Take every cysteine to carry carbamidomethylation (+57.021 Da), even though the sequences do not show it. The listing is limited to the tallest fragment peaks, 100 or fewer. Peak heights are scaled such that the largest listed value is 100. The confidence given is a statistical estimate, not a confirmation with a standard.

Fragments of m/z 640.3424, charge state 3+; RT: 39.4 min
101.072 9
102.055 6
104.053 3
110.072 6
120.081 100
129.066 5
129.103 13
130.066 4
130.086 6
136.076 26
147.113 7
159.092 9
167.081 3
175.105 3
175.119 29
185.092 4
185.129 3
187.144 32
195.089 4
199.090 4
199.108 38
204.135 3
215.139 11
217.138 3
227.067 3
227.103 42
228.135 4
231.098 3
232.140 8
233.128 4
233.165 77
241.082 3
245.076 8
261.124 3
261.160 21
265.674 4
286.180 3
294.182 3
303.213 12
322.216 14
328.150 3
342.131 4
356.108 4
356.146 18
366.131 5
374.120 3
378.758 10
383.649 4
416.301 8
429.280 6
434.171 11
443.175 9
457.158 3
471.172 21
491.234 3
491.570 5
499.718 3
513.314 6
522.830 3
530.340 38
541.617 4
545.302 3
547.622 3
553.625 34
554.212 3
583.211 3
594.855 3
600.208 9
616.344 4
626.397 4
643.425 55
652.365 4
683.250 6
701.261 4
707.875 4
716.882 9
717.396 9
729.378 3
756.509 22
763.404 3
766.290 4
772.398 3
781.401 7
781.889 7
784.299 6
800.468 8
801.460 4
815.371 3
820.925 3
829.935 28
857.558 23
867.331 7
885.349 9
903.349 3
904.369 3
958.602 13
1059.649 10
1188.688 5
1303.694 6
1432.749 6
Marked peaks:
m/z 120.081: immonium F
m/z 233.165: a2
m/z 643.425: y5
m/z 227.103: internal PE
m/z 530.340: y4
m/z 199.108: internal PE-CO
m/z 553.625: y14+++
m/z 187.144: internal TI-CO
m/z 175.119: y1
m/z 829.935: y14++
m/z 857.558: y7
m/z 756.509: y6
m/z 261.160: b2
m/z 471.172: internal PEED
m/z 356.146: internal PEE
m/z 322.216: y5++
m/z 958.602: y8
m/z 303.213: y2
m/z 215.139: internal TI
m/z 378.758: y6++
m/z 1059.649: y9
m/z 716.882: y12++
m/z 245.076: internal ED
m/z 416.301: y3
m/z 781.401: y13++
m/z 102.055: immonium E
m/z 1432.749: y12
m/z 513.314: y4-NH3
m/z 429.280: y7++
m/z 1188.688: y10
m/z 265.674: y4++
m/z 626.397: y5-NH3
m/z 652.365: y11++
m/z 356.108: internal EED-H2O
m/z 228.135: internal LN
m/z 707.875: y12-H2O++
m/z 701.261: internal PEEDET
m/z 594.855: y10++
m/z 231.098: internal ET
m/z 820.925: y14-H2O++
m/z 772.398: y13-H2O++
m/z 374.120: internal EED
m/z 227.067: internal ED-H2O
Match: LFPEEDETTTILNIKR, very high
Calculated monoisotopic mass: 1918.0048 Da | Mass error: +0.3 ppm | Explained intensity: 72% | Backbone bonds with an ion: 14 of 15 | Measured neutral mass: 1918.005 Da | Order not fixed by the main ion series: L1-F2

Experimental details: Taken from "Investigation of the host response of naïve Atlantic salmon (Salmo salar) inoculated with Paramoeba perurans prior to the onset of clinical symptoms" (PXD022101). The sample under study is from Salmo salar. Recorded for this sample: material: blood serum. Peptides were generated by digestion with trypsin. Instrument: Q Exactive (fragmentation by HCD).